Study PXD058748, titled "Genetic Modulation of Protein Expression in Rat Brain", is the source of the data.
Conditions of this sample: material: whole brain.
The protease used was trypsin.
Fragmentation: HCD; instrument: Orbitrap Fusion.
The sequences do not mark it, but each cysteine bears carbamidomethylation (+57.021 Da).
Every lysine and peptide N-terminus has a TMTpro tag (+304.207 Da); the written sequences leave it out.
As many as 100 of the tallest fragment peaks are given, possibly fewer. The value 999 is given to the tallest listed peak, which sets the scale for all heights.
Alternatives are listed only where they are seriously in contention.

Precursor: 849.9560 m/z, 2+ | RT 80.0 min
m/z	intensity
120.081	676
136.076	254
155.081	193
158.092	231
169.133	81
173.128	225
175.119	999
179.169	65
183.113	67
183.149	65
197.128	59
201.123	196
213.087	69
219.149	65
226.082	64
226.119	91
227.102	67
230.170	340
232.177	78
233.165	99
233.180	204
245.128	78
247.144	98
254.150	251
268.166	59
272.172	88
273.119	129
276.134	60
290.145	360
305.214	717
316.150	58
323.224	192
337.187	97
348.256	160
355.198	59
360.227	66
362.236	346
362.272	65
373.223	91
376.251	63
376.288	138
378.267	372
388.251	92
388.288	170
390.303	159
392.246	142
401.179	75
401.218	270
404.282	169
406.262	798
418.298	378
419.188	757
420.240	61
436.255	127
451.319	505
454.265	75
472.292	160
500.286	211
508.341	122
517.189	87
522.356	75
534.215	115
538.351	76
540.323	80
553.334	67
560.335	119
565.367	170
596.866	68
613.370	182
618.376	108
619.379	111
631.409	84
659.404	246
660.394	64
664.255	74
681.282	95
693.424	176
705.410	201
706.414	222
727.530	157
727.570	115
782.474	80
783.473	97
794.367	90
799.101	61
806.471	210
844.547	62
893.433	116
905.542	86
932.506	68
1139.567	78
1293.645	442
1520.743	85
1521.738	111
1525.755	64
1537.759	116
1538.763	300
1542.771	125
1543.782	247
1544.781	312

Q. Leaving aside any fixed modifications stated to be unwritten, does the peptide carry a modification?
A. No, none to report.

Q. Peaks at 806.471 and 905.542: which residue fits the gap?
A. The residue mass of valine (V) is 99.068, which matches the gap of 99.071.

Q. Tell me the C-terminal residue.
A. That is arginine (R).

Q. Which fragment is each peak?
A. y(1) +R 175.119, y(2) +D 290.145, y(3) +E 419.188, y(4) +D 534.215, y(5) +F 681.282, y(6) +L 794.367, y(7) +V 893.433, y(9) +VF 1139.567, y(11) +PG 1293.645, b(1) +T 406.262, b(3) +PG 560.335, b(4) +V 659.404, b(5) +F 806.471, b(6) +V 905.542, y(1)-NH3 158.092, y(2)-NH3 273.119, y(3)-H2O 401.179, y(4)-NH3 517.189, y(5)-NH3 664.255, a(1) 378.267, a(4) 631.409, internal PGV 254.150, internal FVL 360.227, internal PGVF 401.218, internal PGVFV 500.286, internal PGVFVL 613.370, imm F 120.081, cleaved tag 305.214

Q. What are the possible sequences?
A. TPGVFVLFDEDR - 99%

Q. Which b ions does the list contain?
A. b1, b3, b4, b5 and b6.